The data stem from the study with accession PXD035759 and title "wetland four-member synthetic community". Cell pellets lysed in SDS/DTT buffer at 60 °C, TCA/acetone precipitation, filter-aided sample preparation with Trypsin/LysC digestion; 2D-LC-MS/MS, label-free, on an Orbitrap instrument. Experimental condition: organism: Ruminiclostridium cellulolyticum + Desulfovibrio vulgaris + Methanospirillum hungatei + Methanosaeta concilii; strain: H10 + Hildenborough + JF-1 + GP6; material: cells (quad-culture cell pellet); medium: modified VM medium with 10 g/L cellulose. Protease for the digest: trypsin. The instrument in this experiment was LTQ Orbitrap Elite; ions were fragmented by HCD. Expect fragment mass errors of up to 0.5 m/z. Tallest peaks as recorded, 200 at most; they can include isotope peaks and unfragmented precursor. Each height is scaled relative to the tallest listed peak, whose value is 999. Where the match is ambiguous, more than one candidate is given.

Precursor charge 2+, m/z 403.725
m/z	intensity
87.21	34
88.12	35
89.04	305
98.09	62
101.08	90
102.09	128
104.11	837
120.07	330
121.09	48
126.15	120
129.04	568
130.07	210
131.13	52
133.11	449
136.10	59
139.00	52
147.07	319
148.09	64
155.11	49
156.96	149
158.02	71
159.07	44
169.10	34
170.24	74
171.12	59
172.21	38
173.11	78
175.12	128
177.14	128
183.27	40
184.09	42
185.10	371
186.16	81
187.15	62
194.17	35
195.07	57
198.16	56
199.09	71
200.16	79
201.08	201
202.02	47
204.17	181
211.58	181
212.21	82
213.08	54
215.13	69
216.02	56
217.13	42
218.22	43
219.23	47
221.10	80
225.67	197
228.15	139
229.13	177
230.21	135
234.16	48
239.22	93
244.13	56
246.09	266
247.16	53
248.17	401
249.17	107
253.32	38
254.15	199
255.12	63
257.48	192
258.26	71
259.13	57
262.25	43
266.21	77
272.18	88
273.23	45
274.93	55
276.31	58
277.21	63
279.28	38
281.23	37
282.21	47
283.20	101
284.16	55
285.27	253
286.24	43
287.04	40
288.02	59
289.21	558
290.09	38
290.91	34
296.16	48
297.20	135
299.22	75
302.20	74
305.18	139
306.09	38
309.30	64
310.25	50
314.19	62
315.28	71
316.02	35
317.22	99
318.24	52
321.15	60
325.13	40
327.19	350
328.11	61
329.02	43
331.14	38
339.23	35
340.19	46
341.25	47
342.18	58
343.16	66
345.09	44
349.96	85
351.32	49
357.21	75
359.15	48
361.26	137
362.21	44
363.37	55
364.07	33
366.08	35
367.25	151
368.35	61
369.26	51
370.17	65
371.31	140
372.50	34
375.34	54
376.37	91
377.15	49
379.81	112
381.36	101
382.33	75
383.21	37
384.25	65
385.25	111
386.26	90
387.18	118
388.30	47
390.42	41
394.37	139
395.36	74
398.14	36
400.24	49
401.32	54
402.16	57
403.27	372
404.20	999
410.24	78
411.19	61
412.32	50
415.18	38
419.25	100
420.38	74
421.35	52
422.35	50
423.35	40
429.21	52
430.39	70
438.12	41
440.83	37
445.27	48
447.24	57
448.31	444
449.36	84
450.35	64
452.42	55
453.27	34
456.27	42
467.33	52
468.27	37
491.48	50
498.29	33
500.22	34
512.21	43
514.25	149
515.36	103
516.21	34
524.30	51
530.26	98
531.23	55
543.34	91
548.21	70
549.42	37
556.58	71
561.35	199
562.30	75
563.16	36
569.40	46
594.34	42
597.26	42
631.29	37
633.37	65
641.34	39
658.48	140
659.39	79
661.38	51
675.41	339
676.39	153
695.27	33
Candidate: MNISITK (confidence 99%)
Modified residues: none
Chemical formula: C34H63N9O11S
Calculated mass: 805.4368 Da
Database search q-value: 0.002
Protein's organism: Ruminiclostridium cellulolyticum
Order taken from the database: none
Marked peaks:
y1-H2O 129.04
y4 448.31
y2 248.17
y6 675.41
y1 147.07
b2 246.09
y5 561.35
b2-NH3 229.13
y6 M+1 676.39
b2-H2O 228.15
y3 361.26
y5-H2O 543.34
y4 M+1 449.36
y5 M+1 562.30
b3-NH3 342.18
b4-NH3 429.21
b3 359.15
y3 M+1 362.21
a3 331.14